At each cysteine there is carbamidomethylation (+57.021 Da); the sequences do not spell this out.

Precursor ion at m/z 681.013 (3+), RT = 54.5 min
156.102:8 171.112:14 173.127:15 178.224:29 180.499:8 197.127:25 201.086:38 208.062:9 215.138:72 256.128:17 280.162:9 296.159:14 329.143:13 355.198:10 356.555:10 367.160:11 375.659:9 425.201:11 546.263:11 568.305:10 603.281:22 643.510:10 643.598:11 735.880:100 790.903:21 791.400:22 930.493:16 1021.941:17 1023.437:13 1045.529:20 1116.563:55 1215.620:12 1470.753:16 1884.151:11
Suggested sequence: EIAEQPSAVADTLLGHFDK
Match probability: 0.90
Other candidates: n/a
PTMs: none
Theoretical neutral mass: 2040.0164 Da
Explained intensity: 70%
Bonds covered: 7 of 18
Organism: Mycolicibacterium smegmatis
Neutral mass: 2040.017 Da
Residues whose order the peaks leave open: E1-Q5, P6-A8, T12-L14, H16-K19
Marked peaks: internal AV = 171.11 | internal AE = 201.09 | a2+ = 215.14 | internal PSA = 256.13 | b3-H2O+ = 296.16 | internal AEQ = 329.14 | internal PSAV = 355.20 | b4-H2O+ = 425.20 | y4+ = 546.26 | y5+ = 603.28 | y14++ = 735.88 | y15-H2O++ = 790.90 | y15-NH3++ = 791.40 | y8+ = 930.49 | y9+ = 1045.53 | y10+ = 1116.56 | y11+ = 1215.62 | y14+ = 1470.75

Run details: Origin (species): Mycolicibacterium smegmatis. Sample details: material: cells; genotype: wild type (untagged); time: stationary phase (24 h); medium: Middlebrook 7H9 with 0.2% glycerol and 0.05% Tween 80; extract: anti-FLAG immunoprecipitation eluate. The enzyme used for digestion was trypsin. Spectra were acquired by HCD fragmentation; the instrument was Orbitrap Fusion Lumos.